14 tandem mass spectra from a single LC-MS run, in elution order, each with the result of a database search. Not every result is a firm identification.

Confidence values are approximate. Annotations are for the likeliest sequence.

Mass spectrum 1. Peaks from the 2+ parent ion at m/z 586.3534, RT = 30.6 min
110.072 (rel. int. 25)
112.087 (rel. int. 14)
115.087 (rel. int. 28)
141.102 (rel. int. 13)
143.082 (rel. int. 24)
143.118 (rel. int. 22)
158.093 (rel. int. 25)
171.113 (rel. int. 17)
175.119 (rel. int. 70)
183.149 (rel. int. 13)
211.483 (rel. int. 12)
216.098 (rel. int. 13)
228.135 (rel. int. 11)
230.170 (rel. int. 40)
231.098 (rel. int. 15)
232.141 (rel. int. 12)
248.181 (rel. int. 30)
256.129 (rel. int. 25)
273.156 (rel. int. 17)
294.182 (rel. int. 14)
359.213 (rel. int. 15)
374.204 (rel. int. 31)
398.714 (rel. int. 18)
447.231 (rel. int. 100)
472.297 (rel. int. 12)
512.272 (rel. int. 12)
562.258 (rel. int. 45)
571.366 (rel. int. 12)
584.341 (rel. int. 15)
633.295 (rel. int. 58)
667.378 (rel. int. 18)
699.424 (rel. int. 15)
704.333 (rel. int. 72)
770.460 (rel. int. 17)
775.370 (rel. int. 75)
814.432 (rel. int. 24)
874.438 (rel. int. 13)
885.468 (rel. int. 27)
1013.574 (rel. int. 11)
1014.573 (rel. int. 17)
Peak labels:
y1 +R 175.119
b1 +[+229.1629]-E 359.213
b2 +I 472.297
b3 +V 571.366
b4 +Q 699.424
b5 +A 770.460
y1-NH3 158.093
immonium R-NH3 112.087
intact tag 230.170
Plausible peptides:
- [+229.1629]-EIVQAVQR	secure, 99%
PTMs: a TMT 6/10/11-plex tag on the N-terminus; Formula: C48[13C]4H91N14[15N]O15; Precursor error: -0.1 ppm; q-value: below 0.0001; Source protein: Histidinol dehydrogenase (hisD, Q5MZ26); Measured neutral mass: 1170.692 Da

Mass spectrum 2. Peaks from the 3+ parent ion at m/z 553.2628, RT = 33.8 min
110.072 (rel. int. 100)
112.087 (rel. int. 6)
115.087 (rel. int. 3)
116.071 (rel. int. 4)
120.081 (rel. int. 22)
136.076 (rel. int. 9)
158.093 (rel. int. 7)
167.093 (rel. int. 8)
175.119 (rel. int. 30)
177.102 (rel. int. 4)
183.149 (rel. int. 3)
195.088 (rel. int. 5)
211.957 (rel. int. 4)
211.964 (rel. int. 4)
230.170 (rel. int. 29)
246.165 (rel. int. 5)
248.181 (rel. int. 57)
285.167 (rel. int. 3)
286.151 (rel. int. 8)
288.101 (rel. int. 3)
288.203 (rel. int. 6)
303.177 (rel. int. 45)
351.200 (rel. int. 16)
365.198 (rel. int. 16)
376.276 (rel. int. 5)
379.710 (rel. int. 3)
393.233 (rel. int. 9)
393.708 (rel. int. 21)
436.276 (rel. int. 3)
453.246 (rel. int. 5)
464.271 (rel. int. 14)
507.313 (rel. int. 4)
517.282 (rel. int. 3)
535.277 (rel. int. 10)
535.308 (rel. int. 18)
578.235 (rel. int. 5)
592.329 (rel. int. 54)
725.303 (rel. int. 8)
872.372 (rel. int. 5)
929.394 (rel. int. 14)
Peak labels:
y1 +R 175.119
y2 +Q 303.177
y4 +C[+57.0215]D 578.235
y5 +F 725.303
y6 +F 872.372
y7 +G 929.394
b1 +[+229.1629]-Y 393.233
b2 +A 464.271
b3 +A 535.308
b4 +G 592.329
b5²⁺ +H 365.198
b6²⁺ +G 393.708
y1-NH3 158.093
y2-H2O 285.167
y2-NH3 286.151
a2 436.276
a3 507.313
int. GH-CO 167.093
int. GH 195.088
immonium H 110.072
immonium R-NH3 112.087
immonium F 120.081
immonium Y 136.076
intact tag 230.170
Plausible peptides:
- [+229.1629]-YAAGHGFFC[+57.0215]DQR	secure, 99%
PTMs: a TMT 6/10/11-plex tag on the N-terminus and carbamidomethylation on C9; Formula: C71[13C]4H105N20[15N]O20S; Precursor error: -0.3 ppm; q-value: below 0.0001; Source protein: Carboxymethylenebutenolidase (Synpcc7942_0089, Q31S48); Measured neutral mass: 1656.767 Da

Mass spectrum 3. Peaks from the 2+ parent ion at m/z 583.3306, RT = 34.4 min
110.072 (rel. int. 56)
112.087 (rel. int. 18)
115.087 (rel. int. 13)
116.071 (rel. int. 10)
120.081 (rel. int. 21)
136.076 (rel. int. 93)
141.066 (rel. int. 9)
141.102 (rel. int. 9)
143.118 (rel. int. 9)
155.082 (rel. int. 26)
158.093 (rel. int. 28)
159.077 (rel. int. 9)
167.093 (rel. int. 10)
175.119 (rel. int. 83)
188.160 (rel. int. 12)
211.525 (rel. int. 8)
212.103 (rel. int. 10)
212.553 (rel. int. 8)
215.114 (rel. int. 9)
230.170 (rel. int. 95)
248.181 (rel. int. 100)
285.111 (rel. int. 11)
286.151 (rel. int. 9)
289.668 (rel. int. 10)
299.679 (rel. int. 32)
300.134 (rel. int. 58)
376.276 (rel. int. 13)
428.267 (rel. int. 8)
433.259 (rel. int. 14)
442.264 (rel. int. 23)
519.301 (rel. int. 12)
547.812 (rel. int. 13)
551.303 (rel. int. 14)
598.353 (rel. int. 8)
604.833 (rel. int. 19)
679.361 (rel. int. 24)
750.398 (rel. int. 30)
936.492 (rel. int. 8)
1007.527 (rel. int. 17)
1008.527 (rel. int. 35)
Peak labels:
y1 +R 175.119
b3 +[+229.1629]-SSF 551.303
b4 +Q 679.361
b5 +A 750.398
y1-NH3 158.093
y2-NH3 215.114
y3-NH3 286.151
immonium R-NH3 112.087
immonium F 120.081
intact tag 230.170
Plausible peptides:
- [+229.1629]-SSFQAIAGR	secure, 99%
PTMs: a TMT 6/10/11-plex tag on the N-terminus; Formula: C48[13C]4H85N14[15N]O15; Precursor error: +1.1 ppm; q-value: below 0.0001; Source protein: Protein Thf1 (thf1, Q31MY4); Measured neutral mass: 1164.647 Da

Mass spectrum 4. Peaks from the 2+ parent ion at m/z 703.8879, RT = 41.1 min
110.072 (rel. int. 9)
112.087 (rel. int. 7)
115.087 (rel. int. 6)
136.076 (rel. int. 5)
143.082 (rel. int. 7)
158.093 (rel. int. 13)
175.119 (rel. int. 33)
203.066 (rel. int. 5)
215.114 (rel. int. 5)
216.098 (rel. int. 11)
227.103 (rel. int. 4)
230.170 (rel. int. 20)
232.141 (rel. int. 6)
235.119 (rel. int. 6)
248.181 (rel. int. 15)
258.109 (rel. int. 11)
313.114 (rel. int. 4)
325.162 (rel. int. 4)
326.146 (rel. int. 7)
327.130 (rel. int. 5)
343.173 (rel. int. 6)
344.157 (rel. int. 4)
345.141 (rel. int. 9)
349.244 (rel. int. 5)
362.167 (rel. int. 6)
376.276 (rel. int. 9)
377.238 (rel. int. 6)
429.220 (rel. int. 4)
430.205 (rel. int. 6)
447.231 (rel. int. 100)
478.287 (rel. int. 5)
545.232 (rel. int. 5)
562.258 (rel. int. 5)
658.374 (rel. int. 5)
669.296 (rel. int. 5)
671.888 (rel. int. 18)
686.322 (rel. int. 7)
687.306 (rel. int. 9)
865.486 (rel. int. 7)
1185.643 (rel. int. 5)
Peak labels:
y1 +R 175.119
b1 +[+229.1629]-F 377.238
b2 +T 478.287
y1-NH3 158.093
y8-CH4SO 865.486
b4-CH4SO 658.374
a1 349.244
prec-CH4SO²⁺ 671.888
immonium R-NH3 112.087
intact tag 230.170
Plausible peptides:
- [+229.1629]-FTPM[+15.9949]PVSVQR	probable, 90%
PTMs: a TMT 6/10/11-plex tag on the N-terminus and oxidation on M4; Formula: C60[13C]4H104N15[15N]O17S; Precursor error: +1.6 ppm; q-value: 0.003; Measured neutral mass: 1405.761 Da

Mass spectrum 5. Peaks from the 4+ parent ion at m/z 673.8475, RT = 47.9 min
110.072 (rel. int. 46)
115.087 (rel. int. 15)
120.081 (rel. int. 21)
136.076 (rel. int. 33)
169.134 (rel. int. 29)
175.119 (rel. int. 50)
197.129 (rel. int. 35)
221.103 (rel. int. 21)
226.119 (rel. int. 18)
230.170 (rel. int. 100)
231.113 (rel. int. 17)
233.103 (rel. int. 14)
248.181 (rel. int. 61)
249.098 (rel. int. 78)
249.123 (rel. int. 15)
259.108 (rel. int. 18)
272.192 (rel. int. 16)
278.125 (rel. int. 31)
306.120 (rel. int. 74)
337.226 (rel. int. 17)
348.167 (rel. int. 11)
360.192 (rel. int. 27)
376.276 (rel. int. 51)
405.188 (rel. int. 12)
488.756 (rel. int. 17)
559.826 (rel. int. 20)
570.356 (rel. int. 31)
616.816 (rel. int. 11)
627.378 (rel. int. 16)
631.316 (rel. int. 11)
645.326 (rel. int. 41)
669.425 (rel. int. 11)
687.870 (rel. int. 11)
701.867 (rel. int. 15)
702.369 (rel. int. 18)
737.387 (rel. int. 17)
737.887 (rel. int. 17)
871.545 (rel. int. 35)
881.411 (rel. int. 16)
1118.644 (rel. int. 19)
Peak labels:
y1 +R 175.119
y6 631.316
y8 +SY 881.411
y13²⁺ 702.369
b6²⁺ 488.756
b8²⁺ +QQ 616.816
b9²⁺ +G 645.326
b10²⁺ +L 701.867
b11²⁺ +A 737.387
immonium F 120.081
immonium Y 136.076
intact tag 230.170
b11²⁺+i 737.887
Plausible peptides:
- [+229.1629]-QRFAEDQQGLALPQSYANAAER	probable, 90%
PTMs: a TMT 6/10/11-plex tag on the N-terminus; Formula: C113[13C]4H183N34[15N]O38; Precursor error: +1.5 ppm; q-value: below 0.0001; Source protein: Phycobiliprotein ApcE (apcE, P28035); Measured neutral mass: 2691.361 Da

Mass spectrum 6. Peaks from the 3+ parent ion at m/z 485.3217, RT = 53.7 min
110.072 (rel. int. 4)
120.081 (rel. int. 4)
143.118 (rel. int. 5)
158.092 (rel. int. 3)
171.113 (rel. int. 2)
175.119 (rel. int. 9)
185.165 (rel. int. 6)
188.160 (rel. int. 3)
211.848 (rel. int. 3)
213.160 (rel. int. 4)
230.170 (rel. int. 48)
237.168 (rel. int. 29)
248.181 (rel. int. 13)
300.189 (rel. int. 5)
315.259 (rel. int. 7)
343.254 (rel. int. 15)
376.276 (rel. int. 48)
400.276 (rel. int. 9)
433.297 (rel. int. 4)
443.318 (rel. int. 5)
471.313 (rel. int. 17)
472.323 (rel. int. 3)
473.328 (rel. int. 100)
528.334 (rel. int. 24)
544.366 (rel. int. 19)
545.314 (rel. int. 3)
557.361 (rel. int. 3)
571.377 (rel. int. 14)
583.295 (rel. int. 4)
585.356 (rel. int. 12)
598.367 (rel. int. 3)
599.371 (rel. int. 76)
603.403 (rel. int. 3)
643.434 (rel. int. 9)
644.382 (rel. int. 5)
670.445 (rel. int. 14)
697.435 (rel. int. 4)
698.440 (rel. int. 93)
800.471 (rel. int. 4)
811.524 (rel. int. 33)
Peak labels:
y1 +K[+229.1629] 376.276
y2 +P 473.328
y2²⁺ 237.168
y3 +A 544.366
y4 +V 643.434
b1 +[+229.1629]-I 343.254
b2 +Q 471.313
b3 +G 528.334
b4 +A 599.371
b5 +V 698.440
b6 +I 811.524
a1 315.259
a2 443.318
a4 571.377
a5 670.445
int. AV-CO 143.118
int. AV 171.113
int. VI-CO 185.165
int. VI 213.160
intact tag 230.170
Plausible peptides:
- [+229.1629]-IQGAVIVAPK[+229.1629]	secure, 99%
PTMs: a TMT 6/10/11-plex tag on the N-terminus and a TMT 6/10/11-plex tag on K10; Formula: C62[13C]8H122N14[15N]2O16; Precursor error: -0.1 ppm; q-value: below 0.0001; Measured neutral mass: 1452.943 Da

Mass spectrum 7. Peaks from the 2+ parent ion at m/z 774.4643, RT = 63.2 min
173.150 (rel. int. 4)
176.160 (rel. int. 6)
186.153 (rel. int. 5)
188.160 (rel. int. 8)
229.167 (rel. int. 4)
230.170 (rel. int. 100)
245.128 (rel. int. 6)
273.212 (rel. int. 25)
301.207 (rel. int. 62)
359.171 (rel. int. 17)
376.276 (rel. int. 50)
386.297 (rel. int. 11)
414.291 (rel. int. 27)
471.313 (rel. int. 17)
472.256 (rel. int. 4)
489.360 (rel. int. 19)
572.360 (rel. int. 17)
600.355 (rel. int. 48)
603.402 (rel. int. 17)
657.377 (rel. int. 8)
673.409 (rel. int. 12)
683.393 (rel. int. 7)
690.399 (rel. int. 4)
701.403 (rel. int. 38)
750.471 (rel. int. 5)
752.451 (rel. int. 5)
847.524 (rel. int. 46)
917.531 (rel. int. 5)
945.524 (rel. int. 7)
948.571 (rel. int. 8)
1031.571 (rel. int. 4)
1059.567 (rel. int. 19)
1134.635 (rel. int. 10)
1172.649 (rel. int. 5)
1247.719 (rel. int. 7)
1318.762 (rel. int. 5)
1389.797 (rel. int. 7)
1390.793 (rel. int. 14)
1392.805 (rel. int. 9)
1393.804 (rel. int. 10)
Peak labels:
y1 +K[+229.1629] 376.276
y2 +I 489.360
y3 +N 603.402
y4 +F 750.471
y5 +P 847.524
y6 +T 948.571
y8 +GE 1134.635
y9 +L 1247.719
b1 +[+229.1629]-A 301.207
b2 +L 414.291
b3 +G 471.313
b4 +E 600.355
b5 +T 701.403
b7 +PF 945.524
b8 +N 1059.567
b9 +I 1172.649
b5-H2O 683.393
a1 273.212
a2 386.297
a4 572.360
a5 673.409
a7 917.531
a8 1031.571
int. PF 245.128
int. PFN 359.171
int. PFNI 472.256
intact tag 230.170
Plausible peptides:
- [+229.1629]-ALGETPFNIK[+229.1629]	secure, 99%
PTMs: a TMT 6/10/11-plex tag on the N-terminus and a TMT 6/10/11-plex tag on K10; Formula: C66[13C]8H120N14[15N]2O19; Precursor error: +1.0 ppm; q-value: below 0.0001; Source protein: Phycobilisome rod-core linker polypeptide (Synpcc7942_2030, Q31LK9); Measured neutral mass: 1546.914 Da

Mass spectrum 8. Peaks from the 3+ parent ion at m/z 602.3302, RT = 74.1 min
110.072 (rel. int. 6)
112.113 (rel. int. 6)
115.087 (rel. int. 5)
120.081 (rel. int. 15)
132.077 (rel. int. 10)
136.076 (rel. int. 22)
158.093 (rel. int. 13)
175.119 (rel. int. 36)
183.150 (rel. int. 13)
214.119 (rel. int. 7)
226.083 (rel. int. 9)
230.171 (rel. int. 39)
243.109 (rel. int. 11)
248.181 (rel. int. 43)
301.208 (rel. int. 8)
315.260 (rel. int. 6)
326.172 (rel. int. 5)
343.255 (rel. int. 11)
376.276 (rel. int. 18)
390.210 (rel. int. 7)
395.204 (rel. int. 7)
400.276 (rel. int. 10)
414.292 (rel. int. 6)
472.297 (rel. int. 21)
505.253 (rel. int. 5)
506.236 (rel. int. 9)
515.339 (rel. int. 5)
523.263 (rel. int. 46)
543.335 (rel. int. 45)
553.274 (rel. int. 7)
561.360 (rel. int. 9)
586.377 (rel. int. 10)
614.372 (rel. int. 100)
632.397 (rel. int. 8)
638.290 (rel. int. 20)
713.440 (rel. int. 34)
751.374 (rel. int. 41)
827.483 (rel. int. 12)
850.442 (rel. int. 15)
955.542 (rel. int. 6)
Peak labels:
y1 +R 175.119
y3 +GY 395.204
y4 +Q 523.263
y5 +D 638.290
y6 +L 751.374
y7 +V 850.442
b1 +[+229.1629]-I 343.255
b2 +E 472.297
b3 +A 543.335
b4 +A 614.372
b5 +V 713.440
b6 +N 827.483
b7 +Q 955.542
y1-NH3 158.093
y4-H2O 505.253
y4-NH3 506.236
a1 315.260
a3 515.339
a4 586.377
int. VN 214.119
int. NQ 243.109
immonium Y 136.076
intact tag 230.171
Plausible peptides:
- [+229.1629]-IEAAVNQVLDQGYR	secure, 99%
PTMs: a TMT 6/10/11-plex tag on the N-terminus; Formula: C76[13C]4H130N21[15N]O25; Precursor error: +0.3 ppm; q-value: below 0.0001; Source protein: 3-isopropylmalate dehydrogenase (leuB, Q31N34); Measured neutral mass: 1803.969 Da

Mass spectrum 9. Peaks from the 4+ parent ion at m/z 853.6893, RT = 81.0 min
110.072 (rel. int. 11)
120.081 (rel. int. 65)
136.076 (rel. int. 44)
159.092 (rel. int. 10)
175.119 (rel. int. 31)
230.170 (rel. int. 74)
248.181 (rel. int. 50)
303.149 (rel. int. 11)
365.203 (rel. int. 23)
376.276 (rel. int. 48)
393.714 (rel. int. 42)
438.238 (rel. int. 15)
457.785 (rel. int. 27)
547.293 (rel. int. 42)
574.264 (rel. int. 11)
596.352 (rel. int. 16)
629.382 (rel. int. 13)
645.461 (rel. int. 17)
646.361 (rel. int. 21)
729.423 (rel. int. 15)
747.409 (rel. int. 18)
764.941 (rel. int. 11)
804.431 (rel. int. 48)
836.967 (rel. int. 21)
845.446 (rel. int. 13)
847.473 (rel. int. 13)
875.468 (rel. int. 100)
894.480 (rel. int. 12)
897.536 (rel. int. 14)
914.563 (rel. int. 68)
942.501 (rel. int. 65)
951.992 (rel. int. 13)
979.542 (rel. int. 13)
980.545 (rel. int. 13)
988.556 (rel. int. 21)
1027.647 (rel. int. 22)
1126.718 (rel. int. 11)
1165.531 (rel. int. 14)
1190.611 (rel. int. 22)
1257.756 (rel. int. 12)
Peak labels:
y1 +K[+229.1629] 376.276
y3 +RI 645.461
y6 +PGD 914.563
y6²⁺ 457.785
y7 +I 1027.647
y8 +V 1126.718
y9 +M 1257.756
y9²⁺ 629.382
y11²⁺ +AE 729.423
y12²⁺ +A 764.941
y14²⁺ +GS 836.967
y15²⁺ +D 894.480
y16²⁺ +D 951.992
b3 +[+229.1629]-TTD 547.293
b4 +V 646.361
b5 +T 747.409
b6 +G 804.431
b7 +A 875.468
b8 +I 988.556
b10 +SD 1190.611
y6-NH3 897.536
a7 847.473
immonium F 120.081
intact tag 230.170
Plausible peptides:
- [+229.1629]-TTDVTGAISDFTADDGSAAEMVIPGDRIK[+229.1629]	secure, 99%
PTMs: a TMT 6/10/11-plex tag on the N-terminus and a TMT 6/10/11-plex tag on K29; Formula: C140[13C]8H241N35[15N]2O52S; Precursor error: -0.0 ppm; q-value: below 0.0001; Source protein: Elongation factor Tu (tuf, P33171); Measured neutral mass: 3410.728 Da

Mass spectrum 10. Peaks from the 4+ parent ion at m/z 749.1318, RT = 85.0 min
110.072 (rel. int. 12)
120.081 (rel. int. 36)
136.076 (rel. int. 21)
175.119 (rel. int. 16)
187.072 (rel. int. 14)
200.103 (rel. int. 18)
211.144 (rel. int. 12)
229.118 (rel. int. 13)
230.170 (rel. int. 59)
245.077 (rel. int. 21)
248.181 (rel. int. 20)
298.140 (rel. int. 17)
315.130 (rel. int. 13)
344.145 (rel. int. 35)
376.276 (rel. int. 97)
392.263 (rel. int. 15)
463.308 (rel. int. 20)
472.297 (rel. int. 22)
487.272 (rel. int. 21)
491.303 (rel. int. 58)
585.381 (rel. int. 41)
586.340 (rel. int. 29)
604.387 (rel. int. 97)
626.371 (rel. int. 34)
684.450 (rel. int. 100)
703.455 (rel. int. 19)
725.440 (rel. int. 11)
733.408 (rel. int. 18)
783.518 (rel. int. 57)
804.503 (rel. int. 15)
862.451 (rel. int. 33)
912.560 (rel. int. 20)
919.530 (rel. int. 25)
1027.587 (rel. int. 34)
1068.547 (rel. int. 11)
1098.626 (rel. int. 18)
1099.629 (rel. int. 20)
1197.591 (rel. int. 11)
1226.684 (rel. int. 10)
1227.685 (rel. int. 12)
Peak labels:
y1 +R 175.119
y9 1068.547
y10 +E 1197.591
b2 +[+229.1629]-EQ 487.272
b3 +V 586.340
b4 +F 733.408
b5 +E 862.451
immonium H 110.072
immonium F 120.081
immonium Y 136.076
intact tag 230.170
Plausible peptides:
- [+229.1629]-EQVFELPTGGAAVMHEGDNLLYFAR	probable, 90%
PTMs: a TMT 6/10/11-plex tag on the N-terminus; Formula: C132[13C]4H206N33[15N]O40S; Precursor error: +0.8 ppm; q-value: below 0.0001; Measured neutral mass: 2992.498 Da
Probably co-isolated: [+229.1629]-LEIVVEDAQVDTVIDK[+229.1629]/3 at m/z 748.76, with y1 376.276, b2 472.297, y2 491.303, b3 585.381, y3 604.387, b4 684.450, y4 703.455, b5 783.518, y5 804.503, b6 912.560, y6 919.530, b7 1027.587, b8 1098.626, b9 1226.684

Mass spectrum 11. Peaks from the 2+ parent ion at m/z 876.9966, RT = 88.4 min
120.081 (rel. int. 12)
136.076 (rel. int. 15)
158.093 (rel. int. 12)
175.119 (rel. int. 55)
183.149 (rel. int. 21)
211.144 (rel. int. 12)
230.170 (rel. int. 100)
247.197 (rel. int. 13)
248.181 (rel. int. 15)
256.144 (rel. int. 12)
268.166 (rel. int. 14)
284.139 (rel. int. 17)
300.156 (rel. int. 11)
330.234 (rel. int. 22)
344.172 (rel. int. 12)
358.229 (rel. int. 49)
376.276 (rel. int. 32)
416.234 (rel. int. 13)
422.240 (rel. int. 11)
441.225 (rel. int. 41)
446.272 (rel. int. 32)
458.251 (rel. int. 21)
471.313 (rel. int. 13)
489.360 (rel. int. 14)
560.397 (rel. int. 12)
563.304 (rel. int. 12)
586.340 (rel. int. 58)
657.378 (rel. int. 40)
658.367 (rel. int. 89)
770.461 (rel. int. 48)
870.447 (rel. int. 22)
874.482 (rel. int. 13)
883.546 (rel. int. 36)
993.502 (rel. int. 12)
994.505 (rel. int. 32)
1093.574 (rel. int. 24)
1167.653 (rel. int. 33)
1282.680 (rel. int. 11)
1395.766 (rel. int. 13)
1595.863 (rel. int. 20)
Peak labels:
y1 +R 175.119
y3 +PW 458.251
y5 +SL 658.367
y7 +PD 870.447
y10 +ALL 1167.653
y11 +D 1282.680
y12 +L 1395.766
b1 +[+229.1629]-Q 358.229
b2 +L 471.313
b3 +D 586.340
b4 +A 657.378
b5 +L 770.461
b6 +L 883.546
y1-NH3 158.093
y2-NH3 344.172
y3-NH3 441.225
a1 330.234
int. LP-CO 183.149
int. LP 211.144
int. PW-CO 256.144
int. PW 284.139
int. LDA 300.156
intact tag 230.170
Plausible peptides:
- [+229.1629]-QLDALLPDSLPWR	secure, 99%
PTMs: a TMT 6/10/11-plex tag on the N-terminus; Formula: C78[13C]4H130N19[15N]O22; Precursor error: +0.8 ppm; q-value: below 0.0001; Source protein: Aminotransferase (Synpcc7942_2258, Q31KY1); Measured neutral mass: 1751.979 Da

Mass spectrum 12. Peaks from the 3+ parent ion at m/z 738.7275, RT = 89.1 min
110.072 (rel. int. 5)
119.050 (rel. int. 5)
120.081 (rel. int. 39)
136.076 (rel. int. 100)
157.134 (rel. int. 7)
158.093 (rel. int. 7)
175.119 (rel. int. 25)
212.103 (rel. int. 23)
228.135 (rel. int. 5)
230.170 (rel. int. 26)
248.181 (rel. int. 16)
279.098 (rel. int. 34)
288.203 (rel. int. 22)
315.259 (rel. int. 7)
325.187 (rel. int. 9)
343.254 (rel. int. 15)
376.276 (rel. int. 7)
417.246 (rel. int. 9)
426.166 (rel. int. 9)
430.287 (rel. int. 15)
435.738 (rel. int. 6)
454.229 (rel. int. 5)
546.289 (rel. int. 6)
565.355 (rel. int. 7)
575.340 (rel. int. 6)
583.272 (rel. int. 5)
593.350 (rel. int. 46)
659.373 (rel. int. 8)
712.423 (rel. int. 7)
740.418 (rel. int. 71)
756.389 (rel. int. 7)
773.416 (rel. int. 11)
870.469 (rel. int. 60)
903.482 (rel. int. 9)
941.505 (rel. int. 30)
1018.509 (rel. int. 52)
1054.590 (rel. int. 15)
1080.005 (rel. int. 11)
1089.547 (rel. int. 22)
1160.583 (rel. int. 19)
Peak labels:
y1 +R 175.119
y8 1018.509
y1-NH3 158.093
immonium H 110.072
immonium F 120.081
intact tag 230.170
Plausible peptides:
- [+229.1629]-NHFLAVVGEIEELMVER	uncertain, 55%
- [+229.1629]-DPVSPPNPNITSGFHLHR	outside chance, 15%
Measured neutral mass: 2213.161 Da

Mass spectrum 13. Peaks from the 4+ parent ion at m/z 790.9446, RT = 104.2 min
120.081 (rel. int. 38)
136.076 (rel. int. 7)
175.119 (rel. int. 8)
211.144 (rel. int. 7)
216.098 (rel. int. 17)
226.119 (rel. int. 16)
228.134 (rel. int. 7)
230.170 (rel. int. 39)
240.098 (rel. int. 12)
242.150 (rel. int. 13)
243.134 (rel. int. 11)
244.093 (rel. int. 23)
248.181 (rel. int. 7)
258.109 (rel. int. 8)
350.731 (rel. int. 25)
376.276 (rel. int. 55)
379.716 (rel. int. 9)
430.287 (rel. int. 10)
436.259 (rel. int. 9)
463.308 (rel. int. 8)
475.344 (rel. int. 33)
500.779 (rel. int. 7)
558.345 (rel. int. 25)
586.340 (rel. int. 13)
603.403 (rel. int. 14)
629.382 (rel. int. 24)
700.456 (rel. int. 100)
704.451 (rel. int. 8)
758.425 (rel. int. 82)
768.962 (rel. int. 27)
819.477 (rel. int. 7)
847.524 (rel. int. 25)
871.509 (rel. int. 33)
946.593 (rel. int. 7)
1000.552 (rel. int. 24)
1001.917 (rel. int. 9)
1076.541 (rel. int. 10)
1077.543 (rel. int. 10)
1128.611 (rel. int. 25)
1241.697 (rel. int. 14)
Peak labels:
y1 +K[+229.1629] 376.276
y2 +V 475.344
y3 +Q 603.403
y4 +P 700.456
y4²⁺ 350.731
y5 +F 847.524
y6 +V 946.593
b2 +[+229.1629]-SI 430.287
b3 +Q 558.345
b4 +A 629.382
b5 +E 758.425
b6 +I 871.509
b7 +E 1000.552
b8 +Q 1128.611
b9 +I 1241.697
int. NT 216.098
int. PQ 226.119
int. IN 228.134
int. EQ-H2O 240.098
int. IQ 242.150
int. EI 243.134
int. EQ 258.109
immonium F 120.081
intact tag 230.170
Plausible peptides:
- [+229.1629]-SIQAEIEQINTDTTSLIQVFPQVK[+229.1629]	secure, 99%
PTMs: a TMT 6/10/11-plex tag on the N-terminus and a TMT 6/10/11-plex tag on K24; Formula: C135[13C]8H236N32[15N]2O45; Precursor error: +1.9 ppm; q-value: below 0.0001; Measured neutral mass: 3159.749 Da

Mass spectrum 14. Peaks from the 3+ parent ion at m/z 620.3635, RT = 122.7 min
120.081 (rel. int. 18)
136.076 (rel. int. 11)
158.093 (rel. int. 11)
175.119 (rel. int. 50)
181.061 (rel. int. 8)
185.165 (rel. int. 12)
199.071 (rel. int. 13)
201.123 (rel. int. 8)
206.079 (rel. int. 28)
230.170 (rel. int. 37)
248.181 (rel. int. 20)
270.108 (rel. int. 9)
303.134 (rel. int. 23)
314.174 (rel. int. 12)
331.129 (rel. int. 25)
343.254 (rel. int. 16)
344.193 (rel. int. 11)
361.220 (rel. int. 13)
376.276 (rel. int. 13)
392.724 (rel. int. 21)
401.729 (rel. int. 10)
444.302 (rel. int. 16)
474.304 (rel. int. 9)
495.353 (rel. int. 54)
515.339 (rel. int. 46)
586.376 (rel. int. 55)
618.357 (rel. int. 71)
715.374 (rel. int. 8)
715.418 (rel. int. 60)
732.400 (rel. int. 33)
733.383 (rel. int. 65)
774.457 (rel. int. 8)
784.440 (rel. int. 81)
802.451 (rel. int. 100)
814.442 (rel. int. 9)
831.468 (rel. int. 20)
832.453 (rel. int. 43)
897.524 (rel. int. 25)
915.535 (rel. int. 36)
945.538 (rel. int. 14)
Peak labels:
y1 +R 175.119
y3 +SV 361.220
y4 +I 474.304
y6 +GS 618.357
y7 +N 732.400
y8 +V 831.468
b1 +[+229.1629]-L 343.254
b2 +T 444.302
b3 +A 515.339
b4 +A 586.376
b5 +E 715.418
b6 +S 802.451
b7 +L 915.535
y1-NH3 158.093
y3-NH3 344.193
y7-NH3 715.374
y8-NH3 814.442
b6-H2O 784.440
b7-H2O 897.524
a6 774.457
int. SL 201.123
intact tag 230.170
Plausible peptides:
- [+229.1629]-LTAAESLLVNGSISVR	secure, 99%
PTMs: a TMT 6/10/11-plex tag on the N-terminus; Formula: C78[13C]4H144N21[15N]O26; Precursor error: -2.1 ppm; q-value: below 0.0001; Measured neutral mass: 1858.069 Da

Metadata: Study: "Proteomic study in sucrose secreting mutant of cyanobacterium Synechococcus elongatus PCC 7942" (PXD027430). Sample organism: Synechococcus elongatus PCC 7942 = FACHB-805. Conditions of this sample: strain: PCC 7942. Protein digestion was performed with trypsin. Spectra were acquired on Q Exactive HF.